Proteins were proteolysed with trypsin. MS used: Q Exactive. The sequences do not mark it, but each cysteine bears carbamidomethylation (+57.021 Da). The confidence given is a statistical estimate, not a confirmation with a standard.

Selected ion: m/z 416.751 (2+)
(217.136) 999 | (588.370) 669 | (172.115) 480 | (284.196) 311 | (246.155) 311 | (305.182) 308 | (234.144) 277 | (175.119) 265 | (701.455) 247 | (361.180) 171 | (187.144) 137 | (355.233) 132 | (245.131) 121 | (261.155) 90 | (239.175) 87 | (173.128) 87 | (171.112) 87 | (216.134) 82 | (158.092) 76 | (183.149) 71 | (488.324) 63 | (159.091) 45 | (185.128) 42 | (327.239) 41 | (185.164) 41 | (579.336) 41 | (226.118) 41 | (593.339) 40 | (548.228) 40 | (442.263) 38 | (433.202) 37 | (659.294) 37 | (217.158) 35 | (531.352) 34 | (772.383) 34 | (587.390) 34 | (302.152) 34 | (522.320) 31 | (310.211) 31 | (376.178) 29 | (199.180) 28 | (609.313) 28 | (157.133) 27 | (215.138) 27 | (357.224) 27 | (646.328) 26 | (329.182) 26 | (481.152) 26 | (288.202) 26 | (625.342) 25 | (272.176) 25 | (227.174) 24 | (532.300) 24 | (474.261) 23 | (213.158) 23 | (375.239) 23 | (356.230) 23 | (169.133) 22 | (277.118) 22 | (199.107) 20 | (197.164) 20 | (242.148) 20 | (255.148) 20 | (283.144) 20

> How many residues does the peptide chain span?
It has 8 residues.

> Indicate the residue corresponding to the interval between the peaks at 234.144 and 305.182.
Gap: 71.038 | Match: alanine (A) | Residue mass: 71.037

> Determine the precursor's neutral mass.
First m/z − 1.00728, then × 2: 831.487 Da.

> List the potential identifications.
MLGLLASK
Probability: 0.98

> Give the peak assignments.
217.136 = a2+, 588.370 = y6+, 284.196 = internal LGL, 305.182 = y3+, 234.144 = y2+, 701.455 = y7+, 355.233 = internal GLLA, 245.131 = b2+, 171.112 = internal LG, 216.134 = y2-H2O+, 185.128 = internal LA, 531.352 = y5+, 302.152 = b3+, 199.180 = internal LL-CO, 157.133 = internal LA-CO, 227.174 = internal LL

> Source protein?
Septum site-determining protein MinD (minD, Q9HYZ6), residues 155 to 162.